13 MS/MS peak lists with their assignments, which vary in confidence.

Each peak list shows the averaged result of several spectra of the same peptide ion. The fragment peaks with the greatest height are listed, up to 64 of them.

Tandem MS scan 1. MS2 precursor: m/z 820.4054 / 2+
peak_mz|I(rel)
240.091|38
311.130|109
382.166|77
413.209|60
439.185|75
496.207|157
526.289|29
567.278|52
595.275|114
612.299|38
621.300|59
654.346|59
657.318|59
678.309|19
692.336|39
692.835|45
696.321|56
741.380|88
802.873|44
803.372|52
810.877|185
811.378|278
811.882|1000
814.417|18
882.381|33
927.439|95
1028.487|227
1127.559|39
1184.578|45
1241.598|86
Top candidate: QQAAGGVTDASGALHEK (near certain)
Fragment matches: {"240.091": "b2-NH3", "311.130": "b3-NH3", "382.166": "b4-NH3", "413.209": "y3", "439.185": "b5-NH3", "496.207": "b6-NH3", "526.289": "y4", "595.275": "b7-NH3", "612.299": "b7", "621.300": "y13++", "654.346": "y6", "692.336": "y15++", "692.835": "y15++ 13C", "696.321": "b8-NH3", "741.380": "y7", "811.378": "precursor-H2O++", "811.882": "precursor-NH3++", "882.381": "b10-NH3", "927.439": "y9", "1028.487": "y10", "1127.559": "y11", "1184.578": "y12", "1241.598": "y13"}

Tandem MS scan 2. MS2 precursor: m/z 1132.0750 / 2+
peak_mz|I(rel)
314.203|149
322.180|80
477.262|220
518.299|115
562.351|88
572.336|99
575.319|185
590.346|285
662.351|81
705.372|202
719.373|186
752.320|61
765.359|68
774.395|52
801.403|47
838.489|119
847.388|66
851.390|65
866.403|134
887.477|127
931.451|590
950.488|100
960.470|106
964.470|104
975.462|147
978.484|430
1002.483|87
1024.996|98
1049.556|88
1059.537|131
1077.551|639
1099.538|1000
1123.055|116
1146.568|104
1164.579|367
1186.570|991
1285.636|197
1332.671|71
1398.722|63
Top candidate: TLVYIDC(cam)LVSPAPDGSGPVFR (near certain)
Fragment matches: {"314.203": "b3", "322.180": "y2", "477.262": "b4", "518.299": "y4", "562.351": "a5", "572.336": "b5-H2O", "575.319": "y5", "590.346": "b5", "662.351": "y6", "705.372": "b6", "719.373": "y7", "847.388": "b7-H2O", "931.451": "y9", "950.488": "a8", "960.470": "b8-H2O", "975.462": "y18++", "978.484": "b8", "1002.483": "y10", "1024.996": "y19++", "1049.556": "a9", "1059.537": "b9-H2O", "1077.551": "b9", "1099.538": "y11", "1123.055": "precursor-H2O++", "1146.568": "b10-H2O", "1164.579": "b10", "1186.570": "y12", "1285.636": "y13", "1332.671": "b12", "1398.722": "y14"}

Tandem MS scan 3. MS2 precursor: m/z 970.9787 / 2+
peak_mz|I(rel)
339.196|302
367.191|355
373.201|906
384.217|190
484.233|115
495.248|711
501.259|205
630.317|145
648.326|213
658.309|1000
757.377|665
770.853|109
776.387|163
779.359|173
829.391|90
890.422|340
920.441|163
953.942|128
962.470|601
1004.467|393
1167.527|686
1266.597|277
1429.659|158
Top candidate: QGVVQYVYNNQFQPEK (near certain)
Fragment matches: {"367.191": "b4-NH3", "373.201": "y3", "384.217": "b4", "484.233": "y4-NH3", "495.248": "b5-NH3", "501.259": "y4", "630.317": "y5-H2O", "648.326": "y5", "658.309": "b6-NH3", "757.377": "b7-NH3", "770.853": "y12-NH3++", "776.387": "y6", "779.359": "y12++", "890.422": "y7", "920.441": "b8-NH3", "1004.467": "y8", "1167.527": "y9", "1266.597": "y10", "1429.659": "y11"}

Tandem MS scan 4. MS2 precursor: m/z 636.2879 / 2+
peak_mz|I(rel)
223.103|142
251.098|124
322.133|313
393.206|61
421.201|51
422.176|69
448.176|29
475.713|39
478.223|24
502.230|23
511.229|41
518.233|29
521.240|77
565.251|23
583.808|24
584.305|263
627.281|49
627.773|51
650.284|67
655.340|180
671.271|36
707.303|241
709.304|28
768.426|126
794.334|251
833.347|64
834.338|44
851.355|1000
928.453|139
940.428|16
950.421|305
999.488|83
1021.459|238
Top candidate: SYAVGSGEVSC(cam)R (near certain)
Fragment matches: {"223.103": "a2", "251.098": "b2", "322.133": "b3", "393.206": "a4", "421.201": "b4", "422.176": "y3", "475.713": "y9++", "478.223": "b5", "502.230": "y10-H2O++", "511.229": "y10++", "521.240": "y4", "565.251": "b6", "627.281": "precursor-H2O++", "627.773": "precursor-NH3++", "650.284": "y5", "707.303": "y6", "794.334": "y7", "833.347": "y8-H2O", "834.338": "y8-NH3", "851.355": "y8", "950.421": "y9", "1021.459": "y10"}

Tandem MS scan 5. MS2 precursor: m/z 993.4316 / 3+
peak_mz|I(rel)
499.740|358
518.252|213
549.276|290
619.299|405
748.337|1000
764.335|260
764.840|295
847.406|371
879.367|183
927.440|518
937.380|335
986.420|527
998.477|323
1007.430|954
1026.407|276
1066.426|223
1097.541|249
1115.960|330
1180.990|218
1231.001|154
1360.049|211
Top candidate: TSRPEDAAVAVEDGEDDDVC(cam)VETDAAGGK (very likely)
Fragment matches: {"499.740": "b10++", "518.252": "y6", "549.276": "b11++", "619.299": "y7", "748.337": "y8", "764.335": "b15++", "764.840": "b15++ 13C", "847.406": "y9", "879.367": "b17++", "927.440": "b9", "986.420": "b19++", "998.477": "b10", "1007.430": "y10", "1026.407": "y20++", "1066.426": "b20++", "1097.541": "b11", "1115.960": "b21++", "1231.001": "b23++"}

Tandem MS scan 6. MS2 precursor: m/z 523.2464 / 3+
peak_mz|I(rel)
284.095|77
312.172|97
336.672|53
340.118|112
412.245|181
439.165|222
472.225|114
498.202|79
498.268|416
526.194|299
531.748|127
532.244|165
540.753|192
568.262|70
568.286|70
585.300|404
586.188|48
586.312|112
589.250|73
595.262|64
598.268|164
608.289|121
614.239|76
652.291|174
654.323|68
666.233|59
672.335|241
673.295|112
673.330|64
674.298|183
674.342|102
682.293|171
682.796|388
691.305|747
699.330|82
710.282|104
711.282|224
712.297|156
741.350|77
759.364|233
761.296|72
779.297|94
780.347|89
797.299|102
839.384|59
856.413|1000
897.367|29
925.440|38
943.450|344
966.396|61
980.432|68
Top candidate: SVWDHSPSSSSVHR (near certain)
Fragment matches: {"312.172": "y2", "336.672": "y6++", "340.118": "int DHS", "439.165": "int WDH", "472.225": "y9++", "498.268": "y4", "526.194": "int WDHS", "531.748": "y10-H2O++", "532.244": "y10-NH3++", "540.753": "y10++", "585.300": "y5", "586.312": "y5 13C", "598.268": "y11++", "654.323": "y6-H2O", "672.335": "y6", "673.330": "y6 13C", "682.293": "y12-H2O++", "682.796": "y12-NH3++", "691.305": "y12++", "712.297": "b6", "741.350": "y7-H2O", "759.364": "y7", "839.384": "y8-NH3", "856.413": "y8", "925.440": "y9-H2O", "943.450": "y9"}

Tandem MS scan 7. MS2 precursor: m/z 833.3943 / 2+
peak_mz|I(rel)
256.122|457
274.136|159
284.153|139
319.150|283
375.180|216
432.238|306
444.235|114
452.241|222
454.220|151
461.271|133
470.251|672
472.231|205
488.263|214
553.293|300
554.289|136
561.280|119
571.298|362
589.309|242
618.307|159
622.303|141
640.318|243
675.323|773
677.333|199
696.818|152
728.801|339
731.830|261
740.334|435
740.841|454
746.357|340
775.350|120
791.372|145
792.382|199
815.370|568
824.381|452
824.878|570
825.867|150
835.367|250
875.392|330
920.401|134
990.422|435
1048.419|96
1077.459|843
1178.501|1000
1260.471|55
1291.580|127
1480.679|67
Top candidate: SVSTLTSDEAGGEIGDK (near certain)
Fragment matches: {"256.122": "b3-H2O", "274.136": "b3", "375.180": "b4", "432.238": "y4", "470.251": "b5-H2O", "488.263": "b5", "561.280": "y5", "571.298": "b6-H2O", "589.309": "b6", "618.307": "y6", "675.323": "y7", "696.818": "y14++", "740.334": "y15++", "740.841": "y15++ 13C", "746.357": "y8", "791.372": "b8", "824.381": "precursor-H2O++", "824.878": "precursor-H2O++ 13C", "875.392": "y9", "920.401": "b9", "990.422": "y10", "1077.459": "y11", "1178.501": "y12", "1291.580": "y13"}

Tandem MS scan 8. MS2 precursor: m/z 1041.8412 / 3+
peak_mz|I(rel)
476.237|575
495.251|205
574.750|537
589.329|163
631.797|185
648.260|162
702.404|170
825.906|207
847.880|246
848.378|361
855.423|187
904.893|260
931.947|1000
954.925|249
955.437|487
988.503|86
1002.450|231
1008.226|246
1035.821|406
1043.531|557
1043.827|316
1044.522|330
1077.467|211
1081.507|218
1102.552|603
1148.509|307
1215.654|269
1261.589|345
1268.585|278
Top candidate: QAYAHDFIMALPDGYNTIVDDALLSGGQK (very likely)
Fragment matches: {"476.237": "y5", "574.750": "b10++", "589.329": "y6", "648.260": "int PDGYNT", "702.404": "y7", "825.906": "y16++", "931.947": "y18++", "954.925": "b17++", "955.437": "b17++ 13C", "988.503": "y19++", "1002.450": "b18-H2O++", "1035.821": "precursor-H2O+++", "1077.467": "b9", "1102.552": "y11", "1148.509": "b10", "1215.654": "y12", "1261.589": "b11", "1268.585": "y24-NH3++"}

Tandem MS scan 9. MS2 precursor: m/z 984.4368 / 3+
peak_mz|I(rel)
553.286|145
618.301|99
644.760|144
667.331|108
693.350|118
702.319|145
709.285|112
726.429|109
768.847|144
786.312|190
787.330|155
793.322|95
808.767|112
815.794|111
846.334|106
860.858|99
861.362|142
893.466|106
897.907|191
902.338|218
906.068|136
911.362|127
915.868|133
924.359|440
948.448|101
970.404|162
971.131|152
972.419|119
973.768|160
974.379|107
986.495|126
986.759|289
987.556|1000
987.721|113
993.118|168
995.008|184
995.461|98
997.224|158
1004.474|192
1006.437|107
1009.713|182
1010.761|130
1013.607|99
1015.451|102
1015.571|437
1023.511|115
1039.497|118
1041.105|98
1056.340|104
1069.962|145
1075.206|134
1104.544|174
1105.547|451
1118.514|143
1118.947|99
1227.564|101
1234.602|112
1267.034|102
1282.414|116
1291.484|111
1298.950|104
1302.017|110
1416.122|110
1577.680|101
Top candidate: SENHC(cam)TTASGIEQSSEEPNSLSSVSWK (toss-up)
Fragment matches: {"693.350": "y6", "768.847": "y14++", "786.312": "b15-H2O++", "893.466": "y8", "915.868": "b17-NH3++", "924.359": "b17++", "1104.544": "y10"}

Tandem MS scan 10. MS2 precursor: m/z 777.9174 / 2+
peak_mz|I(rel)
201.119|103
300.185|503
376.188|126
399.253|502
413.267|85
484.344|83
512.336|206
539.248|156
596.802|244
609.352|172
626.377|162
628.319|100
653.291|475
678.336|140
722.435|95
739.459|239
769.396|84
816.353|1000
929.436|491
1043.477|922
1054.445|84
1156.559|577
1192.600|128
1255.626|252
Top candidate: SLVVLNLYNYGSGR (near certain)
Fragment matches: {"201.119": "b2", "300.185": "b3", "376.188": "y4", "399.253": "b4", "484.344": "a5", "512.336": "b5", "539.248": "y5", "609.352": "b6-NH3", "626.377": "b6", "628.319": "y11++", "653.291": "y6", "722.435": "b7-NH3", "739.459": "b7", "769.396": "precursor-NH3++", "816.353": "y7", "929.436": "y8", "1043.477": "y9", "1156.559": "y10", "1255.626": "y11"}

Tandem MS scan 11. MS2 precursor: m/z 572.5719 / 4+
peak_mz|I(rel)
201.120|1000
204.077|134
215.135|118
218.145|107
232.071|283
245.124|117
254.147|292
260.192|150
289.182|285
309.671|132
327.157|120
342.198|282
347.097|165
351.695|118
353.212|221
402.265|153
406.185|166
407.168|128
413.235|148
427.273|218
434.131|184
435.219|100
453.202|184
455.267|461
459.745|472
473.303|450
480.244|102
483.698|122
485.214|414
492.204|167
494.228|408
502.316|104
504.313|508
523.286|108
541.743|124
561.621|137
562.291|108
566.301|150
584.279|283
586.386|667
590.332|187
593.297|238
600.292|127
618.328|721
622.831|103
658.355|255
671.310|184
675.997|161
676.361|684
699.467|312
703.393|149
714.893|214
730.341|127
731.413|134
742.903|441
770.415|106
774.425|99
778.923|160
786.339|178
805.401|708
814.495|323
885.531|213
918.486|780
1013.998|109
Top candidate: RVQAYIQLADLELAEADIKK (very likely)
Fragment matches: {"309.671": "b5++", "427.273": "a4", "455.267": "b4", "590.332": "a5", "618.328": "b5", "622.831": "y11++", "658.355": "y12++", "703.393": "y6", "714.893": "y13++", "731.413": "b6", "770.415": "y14-NH3++", "774.425": "y7", "778.923": "y14++"}

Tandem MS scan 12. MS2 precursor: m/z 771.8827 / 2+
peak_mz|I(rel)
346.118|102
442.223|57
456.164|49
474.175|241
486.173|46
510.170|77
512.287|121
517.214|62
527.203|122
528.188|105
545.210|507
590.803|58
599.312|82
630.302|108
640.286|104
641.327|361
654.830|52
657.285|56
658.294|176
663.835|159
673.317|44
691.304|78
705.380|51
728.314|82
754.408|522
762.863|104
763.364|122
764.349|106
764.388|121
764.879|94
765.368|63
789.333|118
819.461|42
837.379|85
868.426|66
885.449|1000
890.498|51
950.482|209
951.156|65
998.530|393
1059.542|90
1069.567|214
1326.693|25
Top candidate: SEEQAIMIESLHR (near certain)
Fragment matches: {"346.118": "b3", "442.223": "int EQAI", "456.164": "b4-H2O", "474.175": "b4", "512.287": "y4", "517.214": "a5", "527.203": "b5-H2O", "528.188": "b5-NH3", "545.210": "b5", "590.803": "y10-NH3++", "599.312": "y10++", "630.302": "a6", "640.286": "b6-H2O", "641.327": "y5", "654.830": "y11-H2O++", "658.294": "b6", "663.835": "y11++", "754.408": "y6", "762.863": "precursor-H2O++", "763.364": "precursor-NH3++", "789.333": "b7", "868.426": "y7-NH3", "885.449": "y7", "998.530": "y8", "1069.567": "y9"}

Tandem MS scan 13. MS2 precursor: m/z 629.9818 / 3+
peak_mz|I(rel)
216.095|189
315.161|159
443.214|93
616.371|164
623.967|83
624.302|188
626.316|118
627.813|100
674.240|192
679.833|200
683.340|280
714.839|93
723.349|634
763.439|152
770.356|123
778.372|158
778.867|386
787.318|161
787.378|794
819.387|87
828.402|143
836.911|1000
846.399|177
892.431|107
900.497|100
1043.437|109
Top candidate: SQVQSSQENHFSLLQR (very likely)
Fragment matches: {"216.095": "b2", "315.161": "b3", "443.214": "b4", "616.371": "y5", "623.967": "precursor-H2O+++", "624.302": "precursor-NH3+++", "679.833": "y11++", "714.839": "y12-NH3++", "723.349": "y12++", "763.439": "y6", "778.372": "y13-H2O++", "778.867": "y13-NH3++", "787.378": "y13++", "828.402": "y14-NH3++", "836.911": "y14++", "892.431": "y15-NH3++", "900.497": "y7"}

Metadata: The specimen is from Zea mays. Frag. method: CID.